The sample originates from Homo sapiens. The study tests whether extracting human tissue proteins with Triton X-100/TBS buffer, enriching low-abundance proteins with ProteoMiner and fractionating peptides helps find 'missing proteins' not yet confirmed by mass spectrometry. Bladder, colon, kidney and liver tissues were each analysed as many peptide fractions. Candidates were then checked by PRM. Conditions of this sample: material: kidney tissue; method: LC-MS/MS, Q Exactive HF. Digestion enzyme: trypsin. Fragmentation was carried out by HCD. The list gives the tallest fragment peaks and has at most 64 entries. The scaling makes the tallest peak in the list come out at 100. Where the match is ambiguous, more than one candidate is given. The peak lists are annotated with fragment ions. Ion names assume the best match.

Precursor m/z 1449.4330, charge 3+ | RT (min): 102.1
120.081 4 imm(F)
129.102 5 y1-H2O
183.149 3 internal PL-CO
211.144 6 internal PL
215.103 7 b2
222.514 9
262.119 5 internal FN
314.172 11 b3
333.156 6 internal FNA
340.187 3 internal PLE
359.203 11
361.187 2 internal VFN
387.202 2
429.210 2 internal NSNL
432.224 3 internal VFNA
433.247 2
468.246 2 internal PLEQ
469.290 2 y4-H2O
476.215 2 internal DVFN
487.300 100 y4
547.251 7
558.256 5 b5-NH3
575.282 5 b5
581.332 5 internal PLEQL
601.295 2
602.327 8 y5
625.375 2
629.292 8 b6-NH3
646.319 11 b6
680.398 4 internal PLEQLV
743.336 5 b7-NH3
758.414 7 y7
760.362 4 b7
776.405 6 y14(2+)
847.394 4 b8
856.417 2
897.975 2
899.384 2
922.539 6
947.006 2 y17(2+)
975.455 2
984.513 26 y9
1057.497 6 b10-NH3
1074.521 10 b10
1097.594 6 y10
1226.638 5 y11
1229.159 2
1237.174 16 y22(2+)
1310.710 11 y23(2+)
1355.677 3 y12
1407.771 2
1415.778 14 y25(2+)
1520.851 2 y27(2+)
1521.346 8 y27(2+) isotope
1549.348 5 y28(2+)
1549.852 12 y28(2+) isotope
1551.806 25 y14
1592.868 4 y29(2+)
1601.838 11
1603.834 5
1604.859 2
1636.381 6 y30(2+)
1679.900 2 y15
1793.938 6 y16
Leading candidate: VDVFNANSNLSSGPLPIFPLEQLVNKPVEELPEGVDPSRK selected as M+1 (0.90)
Formula: C195H310N50O62 | Theoretical neutral mass: 4344.2642 Da | Intensity explained: 85% | Bond coverage: 24 of 39 | Source protein: Villin-1 (VIL1, P09327) | Position in protein: 750-789 | Observed mass: 4345.277 Da (M+1 peak) | Residues whose order the peaks leave open: V1-D2, F4-N5, N9-L10, P14-L15, P16-I17, P19-L23, P27-V28, P32-E33, G34-V35, P37-K40